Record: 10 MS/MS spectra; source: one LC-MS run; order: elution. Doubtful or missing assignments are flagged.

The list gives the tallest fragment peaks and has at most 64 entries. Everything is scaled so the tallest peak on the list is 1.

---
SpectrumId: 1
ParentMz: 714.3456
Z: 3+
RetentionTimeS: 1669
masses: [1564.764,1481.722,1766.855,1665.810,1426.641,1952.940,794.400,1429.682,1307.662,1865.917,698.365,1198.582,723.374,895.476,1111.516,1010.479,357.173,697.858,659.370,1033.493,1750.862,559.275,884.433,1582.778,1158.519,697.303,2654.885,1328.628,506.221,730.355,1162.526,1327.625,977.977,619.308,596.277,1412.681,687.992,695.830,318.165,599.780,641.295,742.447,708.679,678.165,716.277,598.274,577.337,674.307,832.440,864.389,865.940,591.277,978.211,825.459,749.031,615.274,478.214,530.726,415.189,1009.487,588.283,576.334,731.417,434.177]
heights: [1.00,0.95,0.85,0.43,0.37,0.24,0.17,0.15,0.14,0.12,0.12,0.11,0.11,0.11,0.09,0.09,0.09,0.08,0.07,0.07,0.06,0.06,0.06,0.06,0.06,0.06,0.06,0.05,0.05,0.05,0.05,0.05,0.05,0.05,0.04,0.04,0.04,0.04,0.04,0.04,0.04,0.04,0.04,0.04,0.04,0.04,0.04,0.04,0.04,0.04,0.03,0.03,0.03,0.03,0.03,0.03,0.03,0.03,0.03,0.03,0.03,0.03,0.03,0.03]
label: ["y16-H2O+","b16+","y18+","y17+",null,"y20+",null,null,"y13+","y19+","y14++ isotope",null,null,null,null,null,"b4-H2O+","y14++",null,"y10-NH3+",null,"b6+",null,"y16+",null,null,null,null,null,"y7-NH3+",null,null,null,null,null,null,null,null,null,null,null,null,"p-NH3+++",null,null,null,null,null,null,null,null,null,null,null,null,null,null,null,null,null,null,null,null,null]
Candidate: STSVTT[-18.0106]TSSASVTTTSNASGRR - very low, 15% / STSVTTT[-18.0106]SSASVTTTSNASGRR - very low, 15% / STSVT[-18.0106]TTSSASVTTTSNASGRR - very low, 5%
The doubt is over which residue is modified.

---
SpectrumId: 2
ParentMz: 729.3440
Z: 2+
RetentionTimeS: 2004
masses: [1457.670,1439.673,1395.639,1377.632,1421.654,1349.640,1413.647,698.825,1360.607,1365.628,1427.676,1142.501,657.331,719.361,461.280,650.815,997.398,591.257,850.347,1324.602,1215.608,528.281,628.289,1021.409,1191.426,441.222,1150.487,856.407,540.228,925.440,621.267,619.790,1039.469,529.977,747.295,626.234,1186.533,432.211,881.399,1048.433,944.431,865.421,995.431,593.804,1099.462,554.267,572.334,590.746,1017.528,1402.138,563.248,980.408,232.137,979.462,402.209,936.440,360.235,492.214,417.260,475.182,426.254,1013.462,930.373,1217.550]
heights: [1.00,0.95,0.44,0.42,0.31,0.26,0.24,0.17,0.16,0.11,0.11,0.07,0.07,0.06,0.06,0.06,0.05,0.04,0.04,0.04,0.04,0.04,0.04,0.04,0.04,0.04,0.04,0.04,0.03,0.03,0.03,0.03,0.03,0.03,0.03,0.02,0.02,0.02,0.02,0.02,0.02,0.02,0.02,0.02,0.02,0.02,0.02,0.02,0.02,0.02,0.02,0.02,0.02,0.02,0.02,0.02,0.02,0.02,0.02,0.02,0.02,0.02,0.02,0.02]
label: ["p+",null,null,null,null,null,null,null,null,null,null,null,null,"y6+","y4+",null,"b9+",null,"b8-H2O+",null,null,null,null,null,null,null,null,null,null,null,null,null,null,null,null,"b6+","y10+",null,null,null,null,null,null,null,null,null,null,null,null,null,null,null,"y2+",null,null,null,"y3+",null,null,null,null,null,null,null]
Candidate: ASLENSLEETKGR with an aluminium ion in place of three protons (+23.958 Da); the site is not settled - low, 40%

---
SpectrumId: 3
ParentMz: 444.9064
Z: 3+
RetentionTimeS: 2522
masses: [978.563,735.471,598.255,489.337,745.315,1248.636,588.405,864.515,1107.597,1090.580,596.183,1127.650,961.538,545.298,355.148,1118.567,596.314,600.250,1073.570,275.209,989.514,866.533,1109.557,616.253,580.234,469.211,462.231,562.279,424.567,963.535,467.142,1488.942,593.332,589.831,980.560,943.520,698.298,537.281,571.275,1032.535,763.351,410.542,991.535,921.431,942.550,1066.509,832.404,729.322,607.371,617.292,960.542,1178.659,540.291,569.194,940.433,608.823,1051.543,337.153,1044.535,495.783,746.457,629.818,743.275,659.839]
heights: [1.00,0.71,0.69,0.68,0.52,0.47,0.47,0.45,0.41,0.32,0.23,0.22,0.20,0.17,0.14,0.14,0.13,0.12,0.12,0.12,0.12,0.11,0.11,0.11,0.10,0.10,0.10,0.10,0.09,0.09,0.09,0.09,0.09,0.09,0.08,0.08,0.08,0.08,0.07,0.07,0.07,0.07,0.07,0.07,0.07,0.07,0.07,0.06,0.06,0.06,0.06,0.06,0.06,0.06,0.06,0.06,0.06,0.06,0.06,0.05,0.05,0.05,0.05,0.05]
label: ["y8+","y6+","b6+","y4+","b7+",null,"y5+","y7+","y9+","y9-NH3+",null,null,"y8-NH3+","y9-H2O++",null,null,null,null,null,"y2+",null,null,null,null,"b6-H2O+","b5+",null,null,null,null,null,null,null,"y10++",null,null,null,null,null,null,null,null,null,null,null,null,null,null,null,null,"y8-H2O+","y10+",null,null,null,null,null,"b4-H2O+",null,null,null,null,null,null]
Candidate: T[-18.0106]AAENEFVTLKK - low, 55% / TAAE[-18.0106]NEFVTLKK - very low, 30%
The doubt is over which residue is modified.

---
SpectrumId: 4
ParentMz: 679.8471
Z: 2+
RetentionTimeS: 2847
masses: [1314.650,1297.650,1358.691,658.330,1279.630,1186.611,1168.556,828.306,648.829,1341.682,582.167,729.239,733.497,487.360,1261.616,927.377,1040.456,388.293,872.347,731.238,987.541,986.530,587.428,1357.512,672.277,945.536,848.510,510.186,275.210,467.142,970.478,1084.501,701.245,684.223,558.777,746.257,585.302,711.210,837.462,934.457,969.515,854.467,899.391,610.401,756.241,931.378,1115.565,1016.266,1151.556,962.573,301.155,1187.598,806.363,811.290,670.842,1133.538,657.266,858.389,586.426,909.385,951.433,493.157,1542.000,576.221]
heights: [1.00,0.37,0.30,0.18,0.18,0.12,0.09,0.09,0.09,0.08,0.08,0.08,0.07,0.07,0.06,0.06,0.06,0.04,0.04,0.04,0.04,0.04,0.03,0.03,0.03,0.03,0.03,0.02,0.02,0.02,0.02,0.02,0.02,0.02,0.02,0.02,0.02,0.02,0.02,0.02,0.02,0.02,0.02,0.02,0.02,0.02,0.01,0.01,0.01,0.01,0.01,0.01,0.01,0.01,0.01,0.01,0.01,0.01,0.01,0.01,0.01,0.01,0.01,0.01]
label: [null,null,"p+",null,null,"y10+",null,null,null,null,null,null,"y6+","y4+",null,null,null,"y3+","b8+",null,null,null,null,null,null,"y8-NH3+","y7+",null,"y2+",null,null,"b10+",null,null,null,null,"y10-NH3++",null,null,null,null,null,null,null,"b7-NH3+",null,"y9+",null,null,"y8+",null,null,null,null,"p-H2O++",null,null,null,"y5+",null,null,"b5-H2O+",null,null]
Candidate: TAAENDFVVLKK + an aluminium ion in place of three protons (+23.958 Da) (site open) - low, 40%

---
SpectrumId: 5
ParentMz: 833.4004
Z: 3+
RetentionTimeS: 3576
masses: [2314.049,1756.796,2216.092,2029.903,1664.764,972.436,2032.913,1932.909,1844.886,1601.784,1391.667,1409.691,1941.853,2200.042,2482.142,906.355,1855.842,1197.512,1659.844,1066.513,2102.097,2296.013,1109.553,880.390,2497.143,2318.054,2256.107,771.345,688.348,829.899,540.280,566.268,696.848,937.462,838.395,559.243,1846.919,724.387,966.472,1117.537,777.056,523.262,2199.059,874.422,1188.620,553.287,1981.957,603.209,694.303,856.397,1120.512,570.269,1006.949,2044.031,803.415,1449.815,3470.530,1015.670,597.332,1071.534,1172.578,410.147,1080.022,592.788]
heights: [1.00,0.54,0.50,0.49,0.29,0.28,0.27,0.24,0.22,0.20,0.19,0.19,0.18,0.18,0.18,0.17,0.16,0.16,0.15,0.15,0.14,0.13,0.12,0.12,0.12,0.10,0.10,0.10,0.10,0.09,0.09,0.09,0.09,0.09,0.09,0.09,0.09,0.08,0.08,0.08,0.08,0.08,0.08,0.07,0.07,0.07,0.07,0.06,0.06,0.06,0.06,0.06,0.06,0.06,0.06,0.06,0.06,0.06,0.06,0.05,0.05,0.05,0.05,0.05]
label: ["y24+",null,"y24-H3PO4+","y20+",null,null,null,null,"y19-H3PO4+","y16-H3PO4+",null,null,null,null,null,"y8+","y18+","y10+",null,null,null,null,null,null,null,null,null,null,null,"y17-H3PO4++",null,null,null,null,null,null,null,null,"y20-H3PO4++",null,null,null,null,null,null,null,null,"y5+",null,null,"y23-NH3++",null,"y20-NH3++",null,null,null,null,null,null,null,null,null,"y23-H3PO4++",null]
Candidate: AIGGGLSSVGGGSSTIKYTTTS[+79.9663]SSSR - very low, 30% / AIGGGLSSVGGGSSTIKYTTTSSS[+79.9663]SR - very low, 20% / AIGGGLSSVGGGSSTIKYTTTSSSS[+79.9663]R - very low, 15% / AIGGGLSSVGGGSSTIKYTTTSS[+79.9663]SSR - very low, 15%
The doubt is over which residue is modified.

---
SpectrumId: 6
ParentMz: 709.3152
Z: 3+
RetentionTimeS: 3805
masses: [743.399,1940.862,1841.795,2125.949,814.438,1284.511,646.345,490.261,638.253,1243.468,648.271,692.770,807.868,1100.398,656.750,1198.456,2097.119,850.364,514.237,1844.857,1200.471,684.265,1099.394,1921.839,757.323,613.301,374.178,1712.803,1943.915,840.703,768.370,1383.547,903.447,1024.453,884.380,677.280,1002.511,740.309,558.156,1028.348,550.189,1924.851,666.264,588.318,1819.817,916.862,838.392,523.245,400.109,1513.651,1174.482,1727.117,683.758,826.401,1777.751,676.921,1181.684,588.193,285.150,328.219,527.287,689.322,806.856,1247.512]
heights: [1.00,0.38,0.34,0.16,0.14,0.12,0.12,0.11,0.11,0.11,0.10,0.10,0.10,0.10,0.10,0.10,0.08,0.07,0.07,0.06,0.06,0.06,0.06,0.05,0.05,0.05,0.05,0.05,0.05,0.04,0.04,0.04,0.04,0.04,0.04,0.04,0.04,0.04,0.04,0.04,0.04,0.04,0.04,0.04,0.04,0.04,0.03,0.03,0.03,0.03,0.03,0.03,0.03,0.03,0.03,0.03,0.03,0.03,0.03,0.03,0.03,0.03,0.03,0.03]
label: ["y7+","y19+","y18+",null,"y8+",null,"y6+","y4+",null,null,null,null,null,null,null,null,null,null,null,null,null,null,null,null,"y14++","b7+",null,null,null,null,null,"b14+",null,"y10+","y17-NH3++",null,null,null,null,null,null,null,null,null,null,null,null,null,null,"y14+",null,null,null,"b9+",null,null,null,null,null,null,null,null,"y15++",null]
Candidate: GQVGGDVNVEM[+15.9949]DAAPGVDLSR and an aluminium ion in place of three protons (+23.958 Da), position not fixed by the fragments - fairly high, 90%
Protein's organism: Homo sapiens

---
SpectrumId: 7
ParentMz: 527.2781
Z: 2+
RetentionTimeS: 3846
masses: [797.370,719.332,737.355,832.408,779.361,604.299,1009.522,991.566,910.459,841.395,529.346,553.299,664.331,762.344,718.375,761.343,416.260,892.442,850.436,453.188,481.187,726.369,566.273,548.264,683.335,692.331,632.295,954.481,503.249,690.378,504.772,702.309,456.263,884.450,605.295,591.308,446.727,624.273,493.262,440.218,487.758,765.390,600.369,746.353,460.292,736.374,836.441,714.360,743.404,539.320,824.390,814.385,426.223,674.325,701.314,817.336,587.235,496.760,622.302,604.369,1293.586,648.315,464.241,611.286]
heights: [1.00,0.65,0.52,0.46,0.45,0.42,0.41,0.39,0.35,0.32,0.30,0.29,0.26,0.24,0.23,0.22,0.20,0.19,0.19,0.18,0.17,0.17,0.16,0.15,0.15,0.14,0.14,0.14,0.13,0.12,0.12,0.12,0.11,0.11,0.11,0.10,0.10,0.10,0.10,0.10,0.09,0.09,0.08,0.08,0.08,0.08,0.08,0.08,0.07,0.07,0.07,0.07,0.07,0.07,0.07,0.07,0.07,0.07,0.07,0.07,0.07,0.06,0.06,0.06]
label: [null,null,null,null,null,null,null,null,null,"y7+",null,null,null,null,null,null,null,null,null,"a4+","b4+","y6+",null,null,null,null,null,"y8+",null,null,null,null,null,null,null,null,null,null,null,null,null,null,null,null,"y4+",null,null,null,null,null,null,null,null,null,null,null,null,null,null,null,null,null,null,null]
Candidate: VLDELTLAR and an aluminium ion in place of three protons (+23.958 Da), position not fixed by the fragments - low, 40%

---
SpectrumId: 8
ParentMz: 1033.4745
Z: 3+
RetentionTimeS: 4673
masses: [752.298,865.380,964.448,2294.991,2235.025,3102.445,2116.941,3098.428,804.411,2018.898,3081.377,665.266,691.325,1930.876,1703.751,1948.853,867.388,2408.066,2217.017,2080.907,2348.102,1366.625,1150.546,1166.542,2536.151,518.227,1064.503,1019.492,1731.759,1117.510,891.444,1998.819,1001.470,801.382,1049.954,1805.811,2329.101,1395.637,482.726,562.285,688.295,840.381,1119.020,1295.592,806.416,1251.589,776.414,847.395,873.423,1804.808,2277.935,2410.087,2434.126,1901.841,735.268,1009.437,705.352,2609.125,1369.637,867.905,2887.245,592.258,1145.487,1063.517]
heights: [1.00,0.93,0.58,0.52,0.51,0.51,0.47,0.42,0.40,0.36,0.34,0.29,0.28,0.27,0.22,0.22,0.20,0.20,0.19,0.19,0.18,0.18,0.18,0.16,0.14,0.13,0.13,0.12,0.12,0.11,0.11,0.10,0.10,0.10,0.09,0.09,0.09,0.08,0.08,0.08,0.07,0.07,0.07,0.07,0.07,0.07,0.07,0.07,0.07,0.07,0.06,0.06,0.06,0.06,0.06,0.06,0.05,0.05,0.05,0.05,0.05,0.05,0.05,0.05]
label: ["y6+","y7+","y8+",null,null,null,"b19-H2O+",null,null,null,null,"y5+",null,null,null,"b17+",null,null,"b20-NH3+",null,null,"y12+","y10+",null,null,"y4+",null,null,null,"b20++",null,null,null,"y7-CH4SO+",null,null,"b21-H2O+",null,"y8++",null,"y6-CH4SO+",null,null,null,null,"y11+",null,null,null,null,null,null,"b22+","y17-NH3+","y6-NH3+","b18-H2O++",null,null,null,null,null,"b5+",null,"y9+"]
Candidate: T[+27.9949]LYDAELSQMQSHISDTSVVLSM[+15.9949]DNNR - very low, 25% / [+27.9949]-TLYDAELSQMQSHISDTSVVLSM[+15.9949]DNNR - very low, 10%
The doubt is over which residue is modified.

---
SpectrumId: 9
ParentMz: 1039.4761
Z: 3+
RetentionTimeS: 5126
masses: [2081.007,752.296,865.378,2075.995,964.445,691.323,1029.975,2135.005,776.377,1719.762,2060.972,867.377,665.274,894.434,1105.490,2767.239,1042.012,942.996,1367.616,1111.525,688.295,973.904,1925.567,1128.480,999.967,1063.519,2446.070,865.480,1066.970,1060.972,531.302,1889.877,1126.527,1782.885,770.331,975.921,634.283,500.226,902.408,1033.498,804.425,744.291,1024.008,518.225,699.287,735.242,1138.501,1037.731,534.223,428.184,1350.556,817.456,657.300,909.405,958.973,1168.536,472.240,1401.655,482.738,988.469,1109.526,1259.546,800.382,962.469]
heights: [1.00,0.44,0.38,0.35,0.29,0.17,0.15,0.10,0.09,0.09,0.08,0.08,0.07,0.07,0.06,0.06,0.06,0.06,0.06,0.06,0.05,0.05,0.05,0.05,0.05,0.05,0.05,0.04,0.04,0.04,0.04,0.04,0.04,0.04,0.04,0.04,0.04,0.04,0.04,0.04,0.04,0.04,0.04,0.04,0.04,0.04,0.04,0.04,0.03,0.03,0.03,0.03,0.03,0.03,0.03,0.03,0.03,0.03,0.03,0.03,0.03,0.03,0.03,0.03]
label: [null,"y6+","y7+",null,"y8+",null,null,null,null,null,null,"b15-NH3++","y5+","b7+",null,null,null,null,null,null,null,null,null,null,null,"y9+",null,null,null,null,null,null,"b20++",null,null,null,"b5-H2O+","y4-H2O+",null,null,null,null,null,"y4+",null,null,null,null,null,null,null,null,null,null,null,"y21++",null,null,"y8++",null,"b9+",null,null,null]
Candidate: TLYE[+14.0157]MELSQMQSHASDTSVVLSM[+15.9949]DNNR - very low, 30% / TLYEME[+14.0157]LSQMQSHASDTSVVLSM[+15.9949]DNNR - very low, 10%
The doubt is over which residue is modified.

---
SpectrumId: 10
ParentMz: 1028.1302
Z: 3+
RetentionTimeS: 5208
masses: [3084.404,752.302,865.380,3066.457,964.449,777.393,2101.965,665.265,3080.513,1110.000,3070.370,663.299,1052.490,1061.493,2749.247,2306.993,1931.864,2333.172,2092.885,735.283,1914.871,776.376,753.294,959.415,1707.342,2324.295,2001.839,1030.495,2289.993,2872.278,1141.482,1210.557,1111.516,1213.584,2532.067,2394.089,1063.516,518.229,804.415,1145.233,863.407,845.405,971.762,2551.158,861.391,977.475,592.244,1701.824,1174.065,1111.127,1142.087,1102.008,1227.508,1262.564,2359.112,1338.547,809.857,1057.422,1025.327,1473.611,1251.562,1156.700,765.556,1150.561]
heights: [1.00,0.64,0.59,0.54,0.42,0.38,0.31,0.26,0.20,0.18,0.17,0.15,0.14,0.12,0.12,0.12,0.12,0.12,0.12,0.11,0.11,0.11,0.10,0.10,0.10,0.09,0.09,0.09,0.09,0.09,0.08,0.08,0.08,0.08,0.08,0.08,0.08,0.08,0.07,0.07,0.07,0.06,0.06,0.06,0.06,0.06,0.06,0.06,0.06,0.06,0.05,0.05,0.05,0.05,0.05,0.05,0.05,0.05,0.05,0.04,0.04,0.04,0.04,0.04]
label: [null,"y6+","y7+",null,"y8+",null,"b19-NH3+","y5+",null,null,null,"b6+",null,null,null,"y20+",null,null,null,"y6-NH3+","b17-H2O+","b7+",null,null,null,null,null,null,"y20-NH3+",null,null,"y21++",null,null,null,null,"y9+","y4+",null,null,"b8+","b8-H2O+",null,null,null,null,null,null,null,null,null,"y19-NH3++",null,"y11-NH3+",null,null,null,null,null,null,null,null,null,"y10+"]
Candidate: ALYDAELSQMQTHISDT[+27.9949]SVVLSM[+15.9949]DNNR - very low, 25% / ALYDAELSQMQT[+27.9949]HISDTSVVLSM[+15.9949]DNNR - very low, 5% / ALYDAELSQMQTHIS[+27.9949]DTSVVLSM[+15.9949]DNNR - very low, 5%
The doubt is over which residue is modified.

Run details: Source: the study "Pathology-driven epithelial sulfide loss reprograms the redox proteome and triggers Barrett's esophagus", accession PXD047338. Source species: Homo sapiens. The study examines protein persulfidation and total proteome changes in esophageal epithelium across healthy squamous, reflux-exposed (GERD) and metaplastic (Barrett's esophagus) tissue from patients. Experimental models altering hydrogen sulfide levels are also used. Digestion of the proteins employed trypsin. The instrument used was timsTOF Pro 2.